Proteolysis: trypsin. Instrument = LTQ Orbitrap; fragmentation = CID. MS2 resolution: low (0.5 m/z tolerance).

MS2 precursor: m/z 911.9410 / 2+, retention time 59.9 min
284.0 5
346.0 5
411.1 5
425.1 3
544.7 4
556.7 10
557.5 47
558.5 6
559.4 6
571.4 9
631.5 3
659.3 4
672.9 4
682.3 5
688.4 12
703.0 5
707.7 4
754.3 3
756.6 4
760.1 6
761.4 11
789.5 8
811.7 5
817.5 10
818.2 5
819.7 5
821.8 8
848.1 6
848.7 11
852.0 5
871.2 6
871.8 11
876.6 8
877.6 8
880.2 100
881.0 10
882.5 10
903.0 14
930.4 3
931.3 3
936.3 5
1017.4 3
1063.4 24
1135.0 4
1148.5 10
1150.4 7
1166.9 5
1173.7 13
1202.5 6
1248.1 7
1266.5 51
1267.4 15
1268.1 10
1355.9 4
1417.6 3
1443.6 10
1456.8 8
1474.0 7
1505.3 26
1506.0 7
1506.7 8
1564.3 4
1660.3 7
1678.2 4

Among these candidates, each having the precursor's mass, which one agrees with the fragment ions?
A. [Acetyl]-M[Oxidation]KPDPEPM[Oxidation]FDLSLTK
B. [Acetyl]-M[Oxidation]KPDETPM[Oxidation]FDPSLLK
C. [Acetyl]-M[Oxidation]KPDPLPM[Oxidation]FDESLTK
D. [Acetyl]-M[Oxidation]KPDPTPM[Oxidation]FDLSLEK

B = [Acetyl]-M[Oxidation]KPDETPM[Oxidation]FDPSLLK.

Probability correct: 99%
Peaks accounted for: 557.5 [y5] | 1063.4 [y9] | 817.5 [y14++] | 659.3 [b5] | 760.1 [b6] | 1266.5 [b10] | 903.0 [prec-H2O++] | 558.5 [y5 iso1] | 1267.4 [b10 iso1]